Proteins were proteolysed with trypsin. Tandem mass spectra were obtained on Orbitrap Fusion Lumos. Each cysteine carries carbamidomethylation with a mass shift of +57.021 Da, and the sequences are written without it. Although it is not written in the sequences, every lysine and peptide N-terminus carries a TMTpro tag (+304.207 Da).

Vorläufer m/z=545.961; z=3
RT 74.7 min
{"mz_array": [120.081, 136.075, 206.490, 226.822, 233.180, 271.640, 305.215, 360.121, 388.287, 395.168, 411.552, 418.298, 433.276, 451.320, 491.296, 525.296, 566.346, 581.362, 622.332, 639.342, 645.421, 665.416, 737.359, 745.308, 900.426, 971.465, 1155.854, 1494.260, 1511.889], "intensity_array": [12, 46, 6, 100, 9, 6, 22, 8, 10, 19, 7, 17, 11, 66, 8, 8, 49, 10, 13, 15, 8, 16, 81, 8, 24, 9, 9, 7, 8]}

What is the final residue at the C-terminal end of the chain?
Lysine, K.

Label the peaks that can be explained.
451.320 is y1 | 566.346 is y2 | 665.416 is y3 | 491.296 is b1 | 622.332 is b2 | 737.359 is b3 | 900.426 is b4 | 971.465 is b5 | 136.075 is imm Y | 305.215 is whole tag

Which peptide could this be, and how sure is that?
WMDYAVDK
ID confidence: near certain, 99%

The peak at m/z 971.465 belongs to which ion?
Peak at m/z 971.465, assigned b5: the first 5 residues (WMDYA), charge 1+.

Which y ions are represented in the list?
y1, y2 and y3.

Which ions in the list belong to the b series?
b1, b2, b3, b4 and b5.

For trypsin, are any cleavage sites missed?
Count: 0.